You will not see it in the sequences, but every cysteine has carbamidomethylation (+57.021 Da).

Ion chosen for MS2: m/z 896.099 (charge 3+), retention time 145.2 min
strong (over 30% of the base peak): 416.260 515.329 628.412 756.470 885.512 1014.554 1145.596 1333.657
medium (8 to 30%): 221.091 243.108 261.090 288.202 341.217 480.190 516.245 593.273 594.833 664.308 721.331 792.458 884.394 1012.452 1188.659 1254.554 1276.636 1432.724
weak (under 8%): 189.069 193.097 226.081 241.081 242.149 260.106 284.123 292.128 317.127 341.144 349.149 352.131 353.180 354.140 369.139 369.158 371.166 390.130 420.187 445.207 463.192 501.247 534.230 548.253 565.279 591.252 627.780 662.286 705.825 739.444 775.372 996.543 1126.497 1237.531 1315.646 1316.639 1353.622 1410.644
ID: YGMQLAGYQNQVGMMEEQLVQLR, near certain
PTMs: none; Elemental formula: C115H184N32O36S3; Cleavages seen: 20 of 22; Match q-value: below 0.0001; Species: Sparus aurata
Peaks accounted for: GM internal at 189.069, a2 at 193.097, b2 at 221.091, QL internal at 242.149, QN internal at 243.108, MQ internal at 260.106, ME internal at 261.090, y2 at 288.202, YQ internal at 292.128, GMQ internal at 317.127, QLV internal at 341.217, GYQ internal at 349.149, b3 at 352.131, QNQ internal at 371.166, MEE internal at 390.130, y3 at 416.260, AGYQ internal at 420.187, GYQN internal at 463.192, b4 at 480.190, y4 at 515.329, YQNQ internal at 534.230, a5 at 565.279, b5 at 593.273, y5 at 628.412, b6 at 664.308, b7 at 721.331, y6-NH3 at 739.444, y6 at 756.470, b8 at 884.394, y7 at 885.512, y8-H2O at 996.543, b9 at 1012.452, y8 at 1014.554, b10 at 1126.497, y9 at 1145.596, b11-NH3 at 1237.531, b11 at 1254.554, y10 at 1276.636, y11-H2O at 1315.646, y11-NH3 at 1316.639, y11 at 1333.657, b12 at 1353.622, b13 at 1410.644, y12 at 1432.724

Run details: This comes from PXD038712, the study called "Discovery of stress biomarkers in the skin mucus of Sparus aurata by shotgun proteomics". Sample source (organism): Sparus aurata. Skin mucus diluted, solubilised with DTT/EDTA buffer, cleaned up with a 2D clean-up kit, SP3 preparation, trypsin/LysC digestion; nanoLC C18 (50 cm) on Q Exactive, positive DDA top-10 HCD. Sample details: material: skin mucus; treatment: hypoxia. Digestion of the proteins employed trypsin. The instrument used was Q Exactive.